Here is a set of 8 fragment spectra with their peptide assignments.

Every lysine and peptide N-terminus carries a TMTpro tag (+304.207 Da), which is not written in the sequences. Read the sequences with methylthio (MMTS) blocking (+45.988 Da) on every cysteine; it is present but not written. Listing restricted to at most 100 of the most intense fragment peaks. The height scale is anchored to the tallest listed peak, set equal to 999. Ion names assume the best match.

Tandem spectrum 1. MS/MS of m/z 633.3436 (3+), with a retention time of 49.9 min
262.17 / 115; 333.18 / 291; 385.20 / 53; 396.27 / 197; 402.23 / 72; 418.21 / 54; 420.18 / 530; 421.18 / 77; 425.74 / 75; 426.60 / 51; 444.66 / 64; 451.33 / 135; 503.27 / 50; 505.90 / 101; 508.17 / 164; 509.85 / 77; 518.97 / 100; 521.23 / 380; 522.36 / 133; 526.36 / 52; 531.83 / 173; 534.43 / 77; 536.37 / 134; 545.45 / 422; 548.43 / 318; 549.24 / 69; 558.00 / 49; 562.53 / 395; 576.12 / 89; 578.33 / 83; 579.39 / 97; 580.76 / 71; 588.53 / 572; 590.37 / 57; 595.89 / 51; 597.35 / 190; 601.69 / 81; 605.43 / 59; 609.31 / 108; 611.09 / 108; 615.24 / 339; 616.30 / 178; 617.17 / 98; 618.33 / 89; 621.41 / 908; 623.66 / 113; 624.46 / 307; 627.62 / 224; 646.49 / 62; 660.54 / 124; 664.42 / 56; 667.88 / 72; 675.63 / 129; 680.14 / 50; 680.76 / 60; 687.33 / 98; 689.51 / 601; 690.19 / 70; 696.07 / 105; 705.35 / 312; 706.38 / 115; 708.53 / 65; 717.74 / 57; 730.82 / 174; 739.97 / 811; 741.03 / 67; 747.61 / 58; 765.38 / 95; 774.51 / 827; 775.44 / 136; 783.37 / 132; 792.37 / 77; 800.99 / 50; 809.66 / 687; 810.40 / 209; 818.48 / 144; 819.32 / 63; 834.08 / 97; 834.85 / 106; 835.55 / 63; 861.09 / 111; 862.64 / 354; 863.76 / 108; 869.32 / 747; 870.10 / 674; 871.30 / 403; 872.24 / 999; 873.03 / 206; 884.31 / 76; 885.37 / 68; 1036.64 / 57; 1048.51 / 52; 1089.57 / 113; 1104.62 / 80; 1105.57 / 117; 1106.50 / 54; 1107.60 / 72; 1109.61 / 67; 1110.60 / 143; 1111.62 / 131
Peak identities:
262.17: y2
333.18: y3
420.18: y4
521.23: y5
705.35: y7
818.48: y8
1089.57: y11
545.45: y11^2
595.89: y12^2
534.43: b2
621.41: b3
597.35: b9^2
689.51: b11^2
739.97: b12^2
783.37: b13^2
862.64: b15^2
402.23: y4-18
503.27: y5-18
687.33: y7-18
792.37: b5-17
531.83: b8-18^2
588.53: b9-18^2
774.51: b13-18^2
627.62: p-18^3
421.18: y4 M+1
522.36: y5 M+1
706.38: y7 M+1
819.32: y8 M+1
Candidate sequences:
#1 QTSSTPSSLALTSASR | confident
Elemental formula: C72[13C]7H137N21[15N]2O30 | Monoisotopic mass: 1897.0077 Da | Precursor error: +0.7 ppm | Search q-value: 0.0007 | From protein: Centrosomal protein of 170 kDa (CEP170, Q5SW79) | Protein's organism: Homo sapiens

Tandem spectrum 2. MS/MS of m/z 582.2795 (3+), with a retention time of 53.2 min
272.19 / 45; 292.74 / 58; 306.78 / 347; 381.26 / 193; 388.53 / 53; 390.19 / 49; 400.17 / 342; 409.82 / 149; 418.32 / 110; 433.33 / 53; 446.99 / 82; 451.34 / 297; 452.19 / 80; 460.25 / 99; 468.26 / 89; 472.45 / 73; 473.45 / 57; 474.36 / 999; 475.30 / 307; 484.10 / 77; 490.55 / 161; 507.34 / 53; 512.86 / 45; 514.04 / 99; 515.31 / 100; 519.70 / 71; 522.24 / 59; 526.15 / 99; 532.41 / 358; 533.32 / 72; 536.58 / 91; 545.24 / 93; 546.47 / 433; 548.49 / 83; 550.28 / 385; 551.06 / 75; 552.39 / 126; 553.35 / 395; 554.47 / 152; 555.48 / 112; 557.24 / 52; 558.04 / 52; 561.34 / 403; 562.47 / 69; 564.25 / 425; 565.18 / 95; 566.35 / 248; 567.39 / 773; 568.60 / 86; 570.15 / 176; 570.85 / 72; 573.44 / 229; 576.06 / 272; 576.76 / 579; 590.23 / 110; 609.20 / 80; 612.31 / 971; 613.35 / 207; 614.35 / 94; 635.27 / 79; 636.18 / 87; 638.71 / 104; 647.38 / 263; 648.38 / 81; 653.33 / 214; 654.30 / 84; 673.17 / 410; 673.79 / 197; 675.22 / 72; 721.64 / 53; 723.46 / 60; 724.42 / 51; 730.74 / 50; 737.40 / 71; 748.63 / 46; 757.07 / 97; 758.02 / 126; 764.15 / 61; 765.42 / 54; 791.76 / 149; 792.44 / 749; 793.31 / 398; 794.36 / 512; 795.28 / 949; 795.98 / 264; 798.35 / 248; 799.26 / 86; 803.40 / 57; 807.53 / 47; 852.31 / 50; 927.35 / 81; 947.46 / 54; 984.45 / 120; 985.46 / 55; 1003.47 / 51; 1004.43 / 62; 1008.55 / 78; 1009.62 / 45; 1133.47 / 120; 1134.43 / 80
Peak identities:
272.19: y2
400.17: y3
515.31: y4
798.35: y6
927.35: y7
984.45: y8
636.18: y10^2
381.26: b4^2
409.82: b5^2
947.46: b6
474.36: b6^2
673.17: b9^2
737.40: b10^2
306.78: b3^2 or y5^2
567.39: y9^2 or b7^2
612.31: y5 or b3
1133.47: b7 or y9
799.26: y6 M+1
985.46: y8 M+1
Candidate sequences:
#1 AVHCGEWPDQPR | confident
Elemental formula: C69[13C]7H114N20[15N]2O21S2 | Monoisotopic mass: 1743.8146 Da | Precursor error: +1.2 ppm | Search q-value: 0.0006 | From protein: Lysine-specific demethylase RSBN1L (RSBN1L, Q6PCB5) | Protein's organism: Homo sapiens

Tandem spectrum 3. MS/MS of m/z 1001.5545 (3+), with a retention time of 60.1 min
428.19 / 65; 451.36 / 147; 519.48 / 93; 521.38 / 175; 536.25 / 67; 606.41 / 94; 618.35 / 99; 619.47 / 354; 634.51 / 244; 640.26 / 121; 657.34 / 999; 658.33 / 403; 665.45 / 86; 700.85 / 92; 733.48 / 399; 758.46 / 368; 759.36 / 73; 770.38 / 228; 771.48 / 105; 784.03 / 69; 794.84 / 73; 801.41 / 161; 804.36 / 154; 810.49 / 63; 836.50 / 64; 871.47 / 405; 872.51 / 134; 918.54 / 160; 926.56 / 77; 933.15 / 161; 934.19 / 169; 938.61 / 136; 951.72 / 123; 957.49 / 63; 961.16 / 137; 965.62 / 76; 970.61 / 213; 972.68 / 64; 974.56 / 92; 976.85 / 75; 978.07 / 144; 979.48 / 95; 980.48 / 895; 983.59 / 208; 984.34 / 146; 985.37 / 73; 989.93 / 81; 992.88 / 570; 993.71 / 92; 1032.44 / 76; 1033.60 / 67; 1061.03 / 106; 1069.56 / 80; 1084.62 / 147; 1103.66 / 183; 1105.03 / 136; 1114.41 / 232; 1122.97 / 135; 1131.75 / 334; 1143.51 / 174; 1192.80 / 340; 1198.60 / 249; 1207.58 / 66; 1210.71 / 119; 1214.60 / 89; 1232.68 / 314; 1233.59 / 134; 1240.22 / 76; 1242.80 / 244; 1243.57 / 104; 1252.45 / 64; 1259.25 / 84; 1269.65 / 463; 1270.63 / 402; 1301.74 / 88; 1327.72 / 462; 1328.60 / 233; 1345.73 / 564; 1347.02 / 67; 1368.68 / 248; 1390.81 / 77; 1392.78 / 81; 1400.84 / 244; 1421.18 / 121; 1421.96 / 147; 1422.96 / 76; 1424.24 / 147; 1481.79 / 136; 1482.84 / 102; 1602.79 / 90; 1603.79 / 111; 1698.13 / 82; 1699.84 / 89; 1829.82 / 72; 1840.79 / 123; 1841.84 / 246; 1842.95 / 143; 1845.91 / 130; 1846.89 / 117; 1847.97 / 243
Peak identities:
451.36: y1
619.47: y3
1103.66: y7
1400.84: y10
1122.97: y19^2
1242.80: y22^2
519.48: b2
758.46: b5
926.56: b7
1602.79: b14
1699.84: b15
1069.56: b19^2
1143.51: b20^2
1192.80: b21^2
1210.71: b10-18
1301.74: a11
759.36: b5 M+1
1603.79: b14 M+1
Candidate sequences:
#1 TLPAAPASTNTTATPSLTHM(ox)VPAK | probable
Elemental formula: C119[13C]14H222N30[15N]4O41S | Monoisotopic mass: 3001.6404 Da | Precursor error: +0.4 ppm | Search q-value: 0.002 | From protein: Phosphatase and actin regulator 4 (PHACTR4, Q8IZ21) | Protein's organism: Homo sapiens

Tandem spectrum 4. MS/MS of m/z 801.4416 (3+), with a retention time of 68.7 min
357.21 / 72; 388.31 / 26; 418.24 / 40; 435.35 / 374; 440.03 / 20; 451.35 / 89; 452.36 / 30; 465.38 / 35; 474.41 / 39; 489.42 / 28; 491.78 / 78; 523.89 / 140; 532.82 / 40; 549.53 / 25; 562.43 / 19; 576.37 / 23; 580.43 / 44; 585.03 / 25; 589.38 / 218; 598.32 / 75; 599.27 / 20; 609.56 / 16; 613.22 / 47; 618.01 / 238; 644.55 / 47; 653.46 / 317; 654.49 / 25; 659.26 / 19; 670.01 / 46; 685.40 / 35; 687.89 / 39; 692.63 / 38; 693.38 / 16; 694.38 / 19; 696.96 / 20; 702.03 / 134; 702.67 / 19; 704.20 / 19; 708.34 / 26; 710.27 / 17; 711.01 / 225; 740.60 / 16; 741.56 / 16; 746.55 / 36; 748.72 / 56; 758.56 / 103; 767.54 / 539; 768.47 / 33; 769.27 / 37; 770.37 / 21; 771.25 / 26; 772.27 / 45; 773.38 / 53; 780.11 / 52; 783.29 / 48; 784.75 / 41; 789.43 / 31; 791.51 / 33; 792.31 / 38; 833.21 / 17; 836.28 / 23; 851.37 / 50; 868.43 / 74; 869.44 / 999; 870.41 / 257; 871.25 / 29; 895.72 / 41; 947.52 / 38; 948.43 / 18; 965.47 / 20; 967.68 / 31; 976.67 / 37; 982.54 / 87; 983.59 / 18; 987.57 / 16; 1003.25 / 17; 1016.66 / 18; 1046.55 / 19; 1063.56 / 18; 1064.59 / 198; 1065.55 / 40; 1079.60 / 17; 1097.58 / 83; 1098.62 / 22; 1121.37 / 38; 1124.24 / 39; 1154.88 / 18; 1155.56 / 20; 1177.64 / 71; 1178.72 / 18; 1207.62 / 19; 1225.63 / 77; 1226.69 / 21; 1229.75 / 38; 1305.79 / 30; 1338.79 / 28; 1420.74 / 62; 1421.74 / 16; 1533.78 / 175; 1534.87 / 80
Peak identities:
451.35: y1
598.32: y2
685.40: y3
869.44: y5
435.35: y5^2
982.54: y6
491.78: y6^2
1097.58: y7
1225.63: y9
613.22: y9^2
1338.79: y10
670.01: y10^2
418.24: b1
489.42: b2
576.37: b3
791.51: b5
1064.59: b8
1177.64: b9
589.38: b9^2
618.01: b10^2
1305.79: b11
653.46: b11^2
1420.74: b12
711.01: b12^2
1533.78: b13
767.54: b13^2
976.67: b17^2
773.38: b5-18
947.52: b7-18
702.03: b12-18^2
758.56: b13-18^2
452.36: y1 M+1
599.27: y2 M+1
870.41: y5 M+1
948.43: b7-18 M+1
983.59: y6 M+1
1065.55: b8 M+1
1098.62: y7 M+1
1178.72: b9 M+1
1226.69: y9 M+1
1421.74: b12 M+1
1534.87: b13 M+1
Candidate sequences:
#1 LASTNSSVLGADLPSSM(ox)K | confident
Elemental formula: C90[13C]14H178N22[15N]4O35S | Monoisotopic mass: 2401.3020 Da | Precursor error: +0.4 ppm | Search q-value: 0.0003 | From protein: Treacle protein (TCOF1, Q13428) | Protein's organism: Homo sapiens

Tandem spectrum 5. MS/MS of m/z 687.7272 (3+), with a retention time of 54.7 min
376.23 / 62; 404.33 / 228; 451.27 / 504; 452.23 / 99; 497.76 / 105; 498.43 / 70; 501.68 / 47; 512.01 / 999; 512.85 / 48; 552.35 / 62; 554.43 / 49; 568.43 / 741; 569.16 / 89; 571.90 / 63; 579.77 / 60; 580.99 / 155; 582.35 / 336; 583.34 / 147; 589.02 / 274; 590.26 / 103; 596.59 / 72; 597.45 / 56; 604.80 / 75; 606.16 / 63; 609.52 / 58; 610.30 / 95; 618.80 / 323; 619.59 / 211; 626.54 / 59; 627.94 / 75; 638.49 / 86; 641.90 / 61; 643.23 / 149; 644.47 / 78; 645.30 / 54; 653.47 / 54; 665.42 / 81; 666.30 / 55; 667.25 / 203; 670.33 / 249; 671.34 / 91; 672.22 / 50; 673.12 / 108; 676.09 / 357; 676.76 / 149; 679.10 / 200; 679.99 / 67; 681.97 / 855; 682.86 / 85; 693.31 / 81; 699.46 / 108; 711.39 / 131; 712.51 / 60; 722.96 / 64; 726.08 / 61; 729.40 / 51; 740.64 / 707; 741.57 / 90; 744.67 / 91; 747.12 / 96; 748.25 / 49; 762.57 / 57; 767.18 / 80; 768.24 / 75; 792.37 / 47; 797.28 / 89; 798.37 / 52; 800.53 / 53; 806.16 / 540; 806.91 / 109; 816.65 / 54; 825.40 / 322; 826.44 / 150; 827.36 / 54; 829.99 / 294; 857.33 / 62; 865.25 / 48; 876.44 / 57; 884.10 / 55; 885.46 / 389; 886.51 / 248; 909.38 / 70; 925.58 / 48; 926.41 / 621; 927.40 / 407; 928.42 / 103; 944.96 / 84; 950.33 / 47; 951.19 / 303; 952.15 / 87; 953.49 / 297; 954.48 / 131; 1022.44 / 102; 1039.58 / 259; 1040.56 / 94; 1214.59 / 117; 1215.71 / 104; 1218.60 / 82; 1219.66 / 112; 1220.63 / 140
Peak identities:
451.27: y1
582.35: y2
711.39: y3
825.40: y4
926.41: y5
1039.58: y6
589.02: y7^2
638.49: y8^2
404.33: b1
885.46: b6
512.01: b7^2
568.43: b8^2
618.80: b9^2
676.09: b10^2
740.64: b11^2
806.16: b12^2
693.31: y3-18
909.38: y5-17
376.23: a1
681.97: p-18^3
452.23: y1 M+1
583.34: y2 M+1
712.51: y3 M+1
826.44: y4 M+1
886.51: b6 M+1
927.40: y5 M+1
1040.56: y6 M+1
Candidate sequences:
#1 VPSTPVHLTNEMK | confident
Elemental formula: C79[13C]14H155N19[15N]4O26S | Monoisotopic mass: 2060.1585 Da | Precursor error: +0.6 ppm | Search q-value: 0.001 | From protein: Tyrosine-protein phosphatase non-receptor type 13 (PTPN13, Q12923) | Protein's organism: Homo sapiens

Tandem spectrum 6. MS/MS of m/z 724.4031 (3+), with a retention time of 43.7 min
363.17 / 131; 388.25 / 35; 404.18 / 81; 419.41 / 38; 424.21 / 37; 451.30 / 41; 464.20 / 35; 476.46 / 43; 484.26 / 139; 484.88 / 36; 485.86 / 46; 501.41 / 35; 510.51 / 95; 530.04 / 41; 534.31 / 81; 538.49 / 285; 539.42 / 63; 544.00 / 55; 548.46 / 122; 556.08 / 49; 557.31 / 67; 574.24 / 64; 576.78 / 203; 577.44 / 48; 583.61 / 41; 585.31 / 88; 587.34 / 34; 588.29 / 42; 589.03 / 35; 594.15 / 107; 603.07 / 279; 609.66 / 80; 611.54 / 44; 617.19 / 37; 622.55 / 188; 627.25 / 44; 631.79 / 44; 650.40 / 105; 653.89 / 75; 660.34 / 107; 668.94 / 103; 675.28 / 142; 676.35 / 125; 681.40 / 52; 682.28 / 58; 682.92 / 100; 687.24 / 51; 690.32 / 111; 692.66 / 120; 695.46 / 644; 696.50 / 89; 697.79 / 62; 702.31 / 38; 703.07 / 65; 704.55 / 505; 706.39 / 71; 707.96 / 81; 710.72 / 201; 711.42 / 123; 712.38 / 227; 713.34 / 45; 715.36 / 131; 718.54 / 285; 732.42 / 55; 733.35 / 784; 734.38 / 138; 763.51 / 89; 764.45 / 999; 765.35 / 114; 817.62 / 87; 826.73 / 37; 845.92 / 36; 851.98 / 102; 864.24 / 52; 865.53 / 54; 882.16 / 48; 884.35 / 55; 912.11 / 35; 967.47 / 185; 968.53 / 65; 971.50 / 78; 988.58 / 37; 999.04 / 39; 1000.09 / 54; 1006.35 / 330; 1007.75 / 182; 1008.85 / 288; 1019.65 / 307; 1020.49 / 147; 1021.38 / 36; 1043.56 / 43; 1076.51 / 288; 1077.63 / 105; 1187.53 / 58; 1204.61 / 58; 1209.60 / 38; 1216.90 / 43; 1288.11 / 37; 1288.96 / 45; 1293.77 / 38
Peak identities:
451.30: y1
538.49: y2
764.45: y4
865.53: y5
1019.65: y7
510.51: y7^2
1076.51: y8
1204.61: y9
603.07: y9^2
404.18: b1
733.35: b4
967.47: b6
484.26: b6^2
548.46: b7^2
576.78: b8^2
653.89: b10^2
704.55: b11^2
817.62: b13^2
650.40: y3-17
715.36: b4-18
695.46: b11-18^2
851.98: b14-18^2
718.54: p-18^3
539.42: y2 M+1
734.38: b4 M+1
765.35: y4 M+1
968.53: b6 M+1
1020.49: y7 M+1
1077.63: y8 M+1
Candidate sequences:
#1 VSLEPHQGPGTPESK | confident
Elemental formula: C83[13C]14H157N21[15N]4O30 | Monoisotopic mass: 2170.1879 Da | Precursor error: -0.2 ppm | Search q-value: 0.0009 | From protein: Nuclear mitotic apparatus protein 1 (NUMA1, Q14980) | Protein's organism: Homo sapiens

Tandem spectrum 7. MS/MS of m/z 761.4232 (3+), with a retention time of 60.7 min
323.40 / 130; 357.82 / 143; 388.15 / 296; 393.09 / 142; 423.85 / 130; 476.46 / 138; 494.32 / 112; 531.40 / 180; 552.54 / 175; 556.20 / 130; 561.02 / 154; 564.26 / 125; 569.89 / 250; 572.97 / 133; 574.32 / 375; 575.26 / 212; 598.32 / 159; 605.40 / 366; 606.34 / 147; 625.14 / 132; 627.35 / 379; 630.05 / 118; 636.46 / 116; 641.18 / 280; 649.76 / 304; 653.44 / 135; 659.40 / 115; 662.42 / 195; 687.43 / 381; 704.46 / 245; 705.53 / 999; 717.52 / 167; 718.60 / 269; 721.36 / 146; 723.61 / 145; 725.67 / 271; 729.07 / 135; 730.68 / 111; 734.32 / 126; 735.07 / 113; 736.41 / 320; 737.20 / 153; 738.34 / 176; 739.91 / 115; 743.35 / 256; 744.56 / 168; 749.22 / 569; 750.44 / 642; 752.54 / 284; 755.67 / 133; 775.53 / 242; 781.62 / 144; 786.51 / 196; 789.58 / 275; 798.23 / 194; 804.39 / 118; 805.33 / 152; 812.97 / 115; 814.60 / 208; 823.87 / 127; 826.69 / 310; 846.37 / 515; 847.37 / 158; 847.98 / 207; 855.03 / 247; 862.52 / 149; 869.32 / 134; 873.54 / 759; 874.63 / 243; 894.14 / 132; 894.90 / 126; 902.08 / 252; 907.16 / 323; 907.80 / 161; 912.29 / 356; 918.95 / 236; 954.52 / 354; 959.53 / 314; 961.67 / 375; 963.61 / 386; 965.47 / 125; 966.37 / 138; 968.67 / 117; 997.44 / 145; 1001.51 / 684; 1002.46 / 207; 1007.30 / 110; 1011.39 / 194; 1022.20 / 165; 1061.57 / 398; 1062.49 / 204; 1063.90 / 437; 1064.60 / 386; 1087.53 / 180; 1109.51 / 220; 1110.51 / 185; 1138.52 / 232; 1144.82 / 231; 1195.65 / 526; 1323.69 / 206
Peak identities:
574.32: y5
687.43: y6
786.51: y7
873.54: y8
1001.51: y9
1138.52: y10
569.89: y10^2
1195.65: y11
598.32: y11^2
1323.69: y12
662.42: y12^2
605.40: b3
704.46: b4
846.37: b6
959.53: b7
1087.53: b8
572.97: b9^2
705.53: b11^2
749.22: b12^2
855.03: b14^2
918.95: b15^2
954.52: b16^2
755.67: p-18^3
606.34: b3 M+1
847.37: b6 M+1
874.63: y8 M+1
1002.46: y9 M+1
Candidate sequences:
#1 GDQVAALQGHQSVIQALSR | confident
Elemental formula: C91[13C]7H165N29[15N]2O31 | Monoisotopic mass: 2281.2463 Da | Precursor error: +0.6 ppm | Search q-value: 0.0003 | From protein: Calmodulin-regulated spectrin-associated protein 1 (CAMSAP1, Q5T5Y3) | Protein's organism: Homo sapiens

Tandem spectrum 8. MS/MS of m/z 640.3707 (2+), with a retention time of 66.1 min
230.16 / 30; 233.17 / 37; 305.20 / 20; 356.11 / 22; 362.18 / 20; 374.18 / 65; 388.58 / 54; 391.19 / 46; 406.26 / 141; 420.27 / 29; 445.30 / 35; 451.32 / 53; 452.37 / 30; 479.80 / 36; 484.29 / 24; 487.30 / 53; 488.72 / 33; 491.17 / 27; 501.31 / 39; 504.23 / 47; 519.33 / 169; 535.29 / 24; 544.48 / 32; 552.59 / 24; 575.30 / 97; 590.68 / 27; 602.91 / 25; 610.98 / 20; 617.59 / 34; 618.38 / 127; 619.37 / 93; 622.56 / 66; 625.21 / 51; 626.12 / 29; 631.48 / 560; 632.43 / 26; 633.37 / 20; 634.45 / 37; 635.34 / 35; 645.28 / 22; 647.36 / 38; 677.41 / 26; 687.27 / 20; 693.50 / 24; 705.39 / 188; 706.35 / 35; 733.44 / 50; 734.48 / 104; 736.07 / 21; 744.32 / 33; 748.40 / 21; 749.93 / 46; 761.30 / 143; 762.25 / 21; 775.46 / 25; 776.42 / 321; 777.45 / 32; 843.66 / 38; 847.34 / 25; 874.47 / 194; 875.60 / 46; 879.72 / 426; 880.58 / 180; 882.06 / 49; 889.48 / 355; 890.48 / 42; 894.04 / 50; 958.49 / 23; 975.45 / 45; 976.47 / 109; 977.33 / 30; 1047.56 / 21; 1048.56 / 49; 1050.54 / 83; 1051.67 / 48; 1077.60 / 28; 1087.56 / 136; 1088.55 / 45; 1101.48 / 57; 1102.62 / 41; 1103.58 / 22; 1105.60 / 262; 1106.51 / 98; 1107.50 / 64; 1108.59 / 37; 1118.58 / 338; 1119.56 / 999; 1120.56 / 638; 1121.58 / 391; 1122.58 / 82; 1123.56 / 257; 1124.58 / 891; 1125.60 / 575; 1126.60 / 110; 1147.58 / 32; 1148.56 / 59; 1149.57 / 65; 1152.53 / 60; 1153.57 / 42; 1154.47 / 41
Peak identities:
391.19: y3
504.23: y4
575.30: y5
761.30: y6
874.47: y7
406.26: b1
519.33: b2
705.39: b3
776.42: b4
889.48: b5
976.47: b6
1105.60: b7
374.18: y3-17
744.32: y6-17
501.31: b2-18
687.27: b3-18
958.49: b6-18
1087.56: b7-18
677.41: a3
631.48: p-18^2
706.35: b3 M+1
762.25: y6 M+1
777.45: b4 M+1
875.60: y7 M+1
890.48: b5 M+1
977.33: b6 M+1
1088.55: b7-18 M+1
1106.51: b7 M+1
Candidate sequences:
#1 TLWALSER | confident
Elemental formula: C52[13C]7H95N13[15N]2O16 | Monoisotopic mass: 1278.7257 Da | Precursor error: +0.9 ppm | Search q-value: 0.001 | From protein: WW domain-containing oxidoreductase (WWOX, Q9NZC7) | Protein's organism: Homo sapiens

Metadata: The biological material was derived from Homo sapiens. Protease: trypsin. Precursors were fragmented using CID; instrument: Orbitrap Fusion Lumos. Expect fragment mass errors of up to 0.5 m/z.